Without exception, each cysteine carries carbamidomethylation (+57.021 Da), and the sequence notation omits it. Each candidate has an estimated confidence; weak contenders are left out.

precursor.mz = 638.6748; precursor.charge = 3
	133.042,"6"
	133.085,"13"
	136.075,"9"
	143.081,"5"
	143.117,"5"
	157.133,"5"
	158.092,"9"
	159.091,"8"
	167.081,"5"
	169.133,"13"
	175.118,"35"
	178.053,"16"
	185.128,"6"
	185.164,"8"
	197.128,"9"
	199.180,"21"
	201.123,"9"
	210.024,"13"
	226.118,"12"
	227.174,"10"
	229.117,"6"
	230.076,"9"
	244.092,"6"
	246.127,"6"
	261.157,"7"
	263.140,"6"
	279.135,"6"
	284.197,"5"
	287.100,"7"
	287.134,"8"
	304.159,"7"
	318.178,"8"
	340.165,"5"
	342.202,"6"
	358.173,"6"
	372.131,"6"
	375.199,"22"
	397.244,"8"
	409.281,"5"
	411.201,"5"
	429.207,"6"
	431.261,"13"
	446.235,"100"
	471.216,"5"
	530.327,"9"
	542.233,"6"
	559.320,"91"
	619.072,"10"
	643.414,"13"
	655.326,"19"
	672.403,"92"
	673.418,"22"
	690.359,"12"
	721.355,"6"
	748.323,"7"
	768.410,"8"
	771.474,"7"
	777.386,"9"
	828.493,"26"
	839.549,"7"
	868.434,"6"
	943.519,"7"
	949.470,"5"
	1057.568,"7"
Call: AGTCLGILANDGVLLAAER [very high, 99%]
Modified residues: only the fixed ones
Precursor error: -0.8 ppm
Explained intensity: 63%
Bond coverage: 10 of 18
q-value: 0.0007
Source protein: Proteasome subunit alpha type-4 (Psma4, Q9R1P0)
Protein positions: 31-49
Species: Mus musculus
Peaks accounted for:
  133.04 immonium C(cam)
  143.08 int(AA)
  157.13 int(LA-CO)
  158.09 y1-NH3
  175.12 y1
  185.13 int(LA)
  199.18 int(IL-CO)
  227.17 int(IL)
  230.08 int(ND)
  284.20 int(LGI)
  287.10 int(NDG)
  287.13 y2-NH3
  304.16 y2
  358.17 y3-NH3
  372.13 b4-H2O
  375.20 y3
  429.21 y4-NH3
  446.24 y4
  542.23 b6-H2O
  559.32 y5
  655.33 b7-H2O
  672.40 y6
  768.41 b8-H2O
  771.47 y7
  828.49 y8
  943.52 y9
  1057.57 y10

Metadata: The sample was obtained from Mus musculus. Conditions of this sample: strain: C57BL/6J; material: testis; time: 8 weeks of age; extract: calmodulin immunoprecipitation eluate. The sample was digested using trypsin. Run on Q Exactive HF. Peaks come from MaxQuant's processed lists, in which most multiply charged fragments are given as 1+.